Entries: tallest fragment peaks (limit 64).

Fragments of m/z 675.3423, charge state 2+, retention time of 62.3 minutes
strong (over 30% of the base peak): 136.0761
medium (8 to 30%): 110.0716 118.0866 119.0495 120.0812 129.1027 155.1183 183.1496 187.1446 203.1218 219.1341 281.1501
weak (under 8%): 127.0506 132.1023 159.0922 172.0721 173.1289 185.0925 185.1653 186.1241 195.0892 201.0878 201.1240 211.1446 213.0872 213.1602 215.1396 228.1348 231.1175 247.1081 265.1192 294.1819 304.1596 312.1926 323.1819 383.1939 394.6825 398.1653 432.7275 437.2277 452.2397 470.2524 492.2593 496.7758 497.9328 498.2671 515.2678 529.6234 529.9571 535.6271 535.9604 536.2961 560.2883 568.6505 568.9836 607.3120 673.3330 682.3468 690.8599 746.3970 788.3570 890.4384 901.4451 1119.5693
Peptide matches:
1) VMPDGQFKDISL (prob. 90%)
Mods: none; Monoisotopic mass: 1348.6697 Da; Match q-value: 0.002; Species: Homo sapiens; Measured neutral mass: 1348.670 Da; Residues the ladder does not order: V1-M2, P3-I10
Peaks accounted for: 132.1023 is y1; 219.1341 is y2; 1119.5693 is y10; 560.2883 is y10++; 231.1175 is b2; 201.1240 is y2-H2O; 203.1218 is a2; 120.0812 is imm. F

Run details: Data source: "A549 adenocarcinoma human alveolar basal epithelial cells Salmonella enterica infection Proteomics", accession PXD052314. Species in the dataset: Escherichia coli and Homo sapiens. Recorded for this sample: strain: A549; material: cells. Measurement was carried out with no protease digestion. The mass spectrometer used was Orbitrap Exploris 480, with HCD as the fragmentation method.